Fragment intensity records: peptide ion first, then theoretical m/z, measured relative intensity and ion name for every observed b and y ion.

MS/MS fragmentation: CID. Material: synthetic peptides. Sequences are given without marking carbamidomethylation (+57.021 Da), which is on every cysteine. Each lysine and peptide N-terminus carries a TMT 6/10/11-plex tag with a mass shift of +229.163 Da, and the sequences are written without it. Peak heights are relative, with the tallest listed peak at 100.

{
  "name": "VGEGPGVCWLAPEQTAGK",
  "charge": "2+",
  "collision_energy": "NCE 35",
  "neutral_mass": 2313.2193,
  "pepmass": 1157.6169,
  "mass_to_charge": [329.239,376.276,386.260,433.297,504.334,515.303,572.324,605.382,669.377,726.398,733.441,823.432,825.467,862.483,871.958,900.469,959.536,985.497,993.501,1030.573,1171.577,1284.661,1329.736,1355.698,1489.767,1581.793,1588.835,1645.857,1709.852,1742.910,1799.931,1810.900,1881.937,1928.974,1938.958,1985.995],
  "intensity": [1,4,2,8,5,16,8,7,1,9,7,1,20,4,2,2,100,13,5,46,10,40,11,64,21,8,3,2,4,9,18,3,5,1,5,9],
  "ion": ["b1","y1","b2","y2","y3","b3","b4","y4","b5","b6","y5","y13++","b7","y6","y14++","y15++","y7","b8","y17++","y8","b9","b10","y10","b11","y11","b13","y12","y13","b14","y14","y15","b15","b16","y16","b17","y17"]
}

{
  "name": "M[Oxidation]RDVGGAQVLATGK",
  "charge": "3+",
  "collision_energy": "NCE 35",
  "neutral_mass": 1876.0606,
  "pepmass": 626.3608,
  "mass_to_charge": [324.670,376.276,433.297,530.774,534.345,580.308,605.382,636.850,672.369,672.888,718.466,722.893,751.403,861.445],
  "intensity": [2,1,7,6,11,7,100,8,8,6,6,4,1,2],
  "ion": ["b3++","y1","y2","b8++","y3","b9++","y4","b10++","b11++","y12++","y5","b12++","b13++","b6"]
}

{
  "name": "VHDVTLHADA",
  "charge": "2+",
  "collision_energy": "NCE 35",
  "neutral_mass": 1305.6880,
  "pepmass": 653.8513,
  "mass_to_charge": [329.239,391.224,413.178,421.206,447.766,466.298,489.736,516.295,526.262,551.814,581.324,609.327,627.310,680.393,726.378,781.441,841.405,894.525,978.464,1031.583],
  "intensity": [1,3,16,12,1,2,4,68,6,60,22,100,8,9,10,10,1,36,3,1],
  "ion": ["b1","b5++","y4","y8++","b6++","b2","y9++","b7++","y5","b8++","b3","b9++","y6","b4","y7","b5","y8","b6","y9","b7"]
}

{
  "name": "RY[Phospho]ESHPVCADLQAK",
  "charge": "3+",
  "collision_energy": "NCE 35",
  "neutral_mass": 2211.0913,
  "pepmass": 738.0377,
  "mass_to_charge": [344.731,376.276,379.675,386.271,402.245,423.191,437.763,447.313,491.721,517.779,540.247,567.313,575.371,589.781,615.839,629.301,669.797,684.369,688.456,705.315,727.885,758.344,762.829,803.482,819.371,845.376,874.520,883.400,913.921,918.919,982.435,1034.550,1133.619,1178.556,1230.671],
  "intensity": [3,17,1,2,1,1,2,15,9,3,8,2,22,17,20,4,9,7,38,100,7,7,49,10,13,3,11,17,1,8,24,16,3,1,7],
  "ion": ["y4++","y1","b3++","b1","y5++","b4++","y6++","y2","b5++","y7++","b6++","y8++","y3","b7++","y9++","b2","b8++","y10++","y4","b9++","y11++","b3","b10++","y5","b11++","b4","y6","b12++","y13++","b13++","b5","y7","y8","b7","y9"]
}

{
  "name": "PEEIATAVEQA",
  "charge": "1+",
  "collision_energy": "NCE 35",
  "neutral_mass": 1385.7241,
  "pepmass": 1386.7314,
  "mass_to_charge": [456.266,585.308,698.392,769.429,870.477,941.514,1040.583,1169.625,1297.684],
  "intensity": [5,34,33,39,41,58,100,71,66],
  "ion": ["b2","b3","b4","b5","b6","b7","b8","b9","b10"]
}

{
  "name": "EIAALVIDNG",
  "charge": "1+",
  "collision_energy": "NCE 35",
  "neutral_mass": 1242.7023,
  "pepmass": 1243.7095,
  "mass_to_charge": [359.213,472.297,543.334,614.371,727.455,826.524,885.504,939.608,1054.635,1168.677],
  "intensity": [3,10,20,39,71,100,1,55,78,54],
  "ion": ["b1","b2","b3","b4","b5","b6","y9","b7","b8","b9"]
}

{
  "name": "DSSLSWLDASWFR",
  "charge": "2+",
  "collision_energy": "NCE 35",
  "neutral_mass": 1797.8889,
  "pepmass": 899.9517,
  "mass_to_charge": [322.187,345.197,432.229,508.267,519.261,584.283,595.299,632.345,640.825,666.336,684.341,719.377,727.857,781.363,905.457,1018.541,1080.526,1133.568,1167.558,1204.605,1280.642,1291.637,1367.674,1454.706,1624.785],
  "intensity": [2,12,5,3,13,2,7,14,1,100,2,17,1,11,5,8,7,66,13,8,8,4,3,12,7],
  "ion": ["y2","b1","b2","y3","b3","y9++","y4","b4","y10++","y5","y11++","b5","y12++","y6","b6","b7","y8","b8","y9","b9","y10","b10","y11","y12","b12"]
}

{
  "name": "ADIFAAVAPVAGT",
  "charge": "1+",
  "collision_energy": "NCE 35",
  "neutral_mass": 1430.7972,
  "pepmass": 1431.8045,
  "mass_to_charge": [416.234,529.318,676.387,747.424,818.461,917.529,988.567,1085.619,1184.688,1255.725,1312.746],
  "intensity": [7,9,18,33,57,74,100,2,12,12,7],
  "ion": ["b2","b3","b4","b5","b6","b7","b8","b9","b10","b11","b12"]
}

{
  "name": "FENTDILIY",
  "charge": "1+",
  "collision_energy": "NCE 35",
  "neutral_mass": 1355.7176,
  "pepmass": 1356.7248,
  "mass_to_charge": [506.281,620.324,721.372,836.399,949.483,1062.567,1175.651],
  "intensity": [2,2,2,43,32,60,100],
  "ion": ["b2","b3","b4","b5","b6","b7","b8"]
}

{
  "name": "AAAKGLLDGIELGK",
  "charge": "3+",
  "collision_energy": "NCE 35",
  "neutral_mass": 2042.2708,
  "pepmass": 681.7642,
  "mass_to_charge": [273.694,301.207,372.244,376.276,400.773,429.284,433.297,443.282,485.826,542.368,546.381,599.882,628.392,675.424,684.934,749.456,788.508,800.539,805.998,834.508,836.524,845.529,872.043,960.556,970.645,1073.640,1198.756,1243.746],
  "intensity": [1,3,3,4,4,6,20,2,20,16,19,100,35,9,5,40,3,3,19,4,5,53,10,9,2,4,3,2],
  "ion": ["y3++","b1","b2","y1","b4++","b5++","y2","b3","b6++","b7++","y3","b8++","b9++","y4","b10++","b11++","y5","b4","b12++","b13++","y12++","y6","y13++","y7","b6","y8","b8","y10"]
}

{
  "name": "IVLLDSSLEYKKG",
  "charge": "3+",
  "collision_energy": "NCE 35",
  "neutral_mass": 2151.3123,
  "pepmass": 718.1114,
  "mass_to_charge": [343.254,395.781,433.297,442.323,477.313,541.834,555.407,598.376,641.892,668.491,685.408,742.922,783.518,790.555,799.464,856.006,860.518,870.550,905.540,953.618,957.582,1039.147,1070.666,1082.661,1195.745,1199.708,1282.777,1484.836],
  "intensity": [17,3,7,14,19,6,14,8,11,23,100,16,32,7,21,14,10,3,39,9,3,2,1,3,2,5,1,2],
  "ion": ["b1","y3++","y2","b2","y4++","y5++","b3","y6++","y7++","b4","y8++","y9++","b5","y3","y10++","y11++","b11++","b6","y12++","y4","b7","b12++","b8","y5","y6","b9","y7","y9"]
}

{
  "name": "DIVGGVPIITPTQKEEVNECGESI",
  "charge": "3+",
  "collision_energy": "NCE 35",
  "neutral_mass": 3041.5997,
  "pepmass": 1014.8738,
  "mass_to_charge": [345.197,405.198,458.281,557.350,565.229,614.371,671.393,694.271,761.866,770.461,808.314,825.896,867.514,876.420,907.383,924.946,939.577,975.470,980.598,1004.098,1032.012,1036.425,1068.620,1093.682,1118.154,1137.080,1165.468,1175.175,1186.615,1194.729,1215.125,1239.696,1243.636,1291.782,1293.170,1319.712,1348.223,1349.712,1412.744,1522.726,1848.885,1949.932],
  "intensity": [12,1,5,8,5,3,12,8,4,85,28,5,11,3,16,26,41,68,24,7,3,4,36,36,93,100,12,36,3,22,1,65,16,4,3,26,7,7,12,1,1,5],
  "ion": ["b1","y4","b2","b3","y5","b4","b5","y6","y11++","b6","y7","y12++","b7","y13++","y8","y14++","b14++","y15++","b8","b15++","y16++","y9","b16++","b9","b17++","y18++","y10","b18++","y19++","b10","y20++","b19++","y21++","b11","y22++","b20++","b21++","y23++","b22++","y11","y14","y15"]
}